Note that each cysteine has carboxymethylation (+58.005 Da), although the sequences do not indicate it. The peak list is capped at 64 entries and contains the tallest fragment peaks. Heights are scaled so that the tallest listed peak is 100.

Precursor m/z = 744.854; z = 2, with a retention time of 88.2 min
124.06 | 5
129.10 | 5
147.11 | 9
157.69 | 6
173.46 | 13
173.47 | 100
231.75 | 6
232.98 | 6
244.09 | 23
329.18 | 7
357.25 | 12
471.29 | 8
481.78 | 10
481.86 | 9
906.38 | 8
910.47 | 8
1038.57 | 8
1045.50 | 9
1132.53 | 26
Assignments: 1132.53 is y10; 244.09 is b3; 357.25 is y3; 1045.50 is y9; 147.11 is y1; 471.29 is y4; 129.10 is y1-H2O
Call: AGDISCNADINPLK
Conf.: good, 90%
Modifications: only the fixed ones; Theoretical neutral mass: 1487.6926 Da; Intensity explained: 33%; Bonds covered: 6 of 13; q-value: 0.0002; Measured neutral mass: 1487.693 Da; Order not fixed by the main ion series: A1-D3, C6-I10, P12-L13

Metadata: The sample is from Homo sapiens. Sample conditions: material: immortalized podocytes, streptavidin pulldown. Protease used: trypsin. Spectrometer: Orbitrap Fusion.